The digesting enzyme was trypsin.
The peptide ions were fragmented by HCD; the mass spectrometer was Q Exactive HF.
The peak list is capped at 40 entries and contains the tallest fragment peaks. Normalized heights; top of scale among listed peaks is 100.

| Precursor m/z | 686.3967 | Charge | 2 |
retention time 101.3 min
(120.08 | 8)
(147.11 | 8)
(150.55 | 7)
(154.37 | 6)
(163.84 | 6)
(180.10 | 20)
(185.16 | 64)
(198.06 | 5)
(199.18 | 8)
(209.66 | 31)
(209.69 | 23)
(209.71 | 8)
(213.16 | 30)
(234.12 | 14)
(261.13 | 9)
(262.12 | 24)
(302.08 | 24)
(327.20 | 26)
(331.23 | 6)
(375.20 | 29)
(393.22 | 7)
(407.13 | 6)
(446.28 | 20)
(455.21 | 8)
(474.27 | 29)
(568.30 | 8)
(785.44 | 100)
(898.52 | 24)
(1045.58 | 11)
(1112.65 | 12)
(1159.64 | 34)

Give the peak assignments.
m/z 120.08: F immonium
m/z 147.11: y1
m/z 185.16: a2
m/z 213.16: b2
m/z 234.12: internal NF-28
m/z 262.12: internal NF
m/z 327.20: b3
m/z 331.23: y3
m/z 375.20: internal NFL
m/z 393.22: y7^2
m/z 446.28: a4
m/z 455.21: internal PEVE
m/z 474.27: b4
m/z 568.30: internal PEVEI
m/z 785.44: y7
m/z 898.52: y8
m/z 1045.58: y9
m/z 1159.64: y10

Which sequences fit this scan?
{"LVNFLPEVEIAK": "99%"}

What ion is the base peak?
m/z 785.44 represents y7, namely the last 7 residues (PEVEIAK), charge 1+.

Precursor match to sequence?
Calculated m/z 686.3978 implies an error of -1.5 ppm.

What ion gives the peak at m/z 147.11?
m/z 147.11 = y1; the last residue (K), charge 1+.